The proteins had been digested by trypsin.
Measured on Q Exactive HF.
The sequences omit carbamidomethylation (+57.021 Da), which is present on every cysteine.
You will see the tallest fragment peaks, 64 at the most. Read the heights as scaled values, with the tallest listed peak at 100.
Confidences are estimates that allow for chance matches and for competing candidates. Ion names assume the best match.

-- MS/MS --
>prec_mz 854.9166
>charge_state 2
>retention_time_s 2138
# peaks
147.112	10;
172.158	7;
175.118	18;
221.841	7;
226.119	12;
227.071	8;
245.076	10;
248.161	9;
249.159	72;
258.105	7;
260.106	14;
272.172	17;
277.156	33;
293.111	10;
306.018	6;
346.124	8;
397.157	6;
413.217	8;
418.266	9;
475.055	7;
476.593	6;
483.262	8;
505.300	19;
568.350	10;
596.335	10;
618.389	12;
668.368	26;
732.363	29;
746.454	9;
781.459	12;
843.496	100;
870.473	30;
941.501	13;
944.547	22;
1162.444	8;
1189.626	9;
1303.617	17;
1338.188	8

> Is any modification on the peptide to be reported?
None.

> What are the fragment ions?
147.11 → y(1) +K
248.16 → y(2) +T
418.27 → y(4) +GL
505.30 → y(5) +S
618.39 → y(6) +L
746.45 → y(8) +GA
843.50 → y(9) +P
944.55 → y(10) +T
277.16 → b(2) +LY
249.16 → a(2)
226.12 → internal PGA
245.08 → internal ED
346.12 → internal DET

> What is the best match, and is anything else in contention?
LYEDDETPGALSGLTK
Assignment confidence: 99%
Other possibilities: none

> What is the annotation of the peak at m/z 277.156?
m/z: 277.156 | Ion: b(2) | Description: the first 2 residues (LY), charge 1+

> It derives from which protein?
A-kinase anchor protein 3 (AKAP3, O75969), residues 640 to 655.

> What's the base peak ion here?
The peak at m/z 843.496 is y(9): the last 9 residues (PGALSGLTK), charge 1+.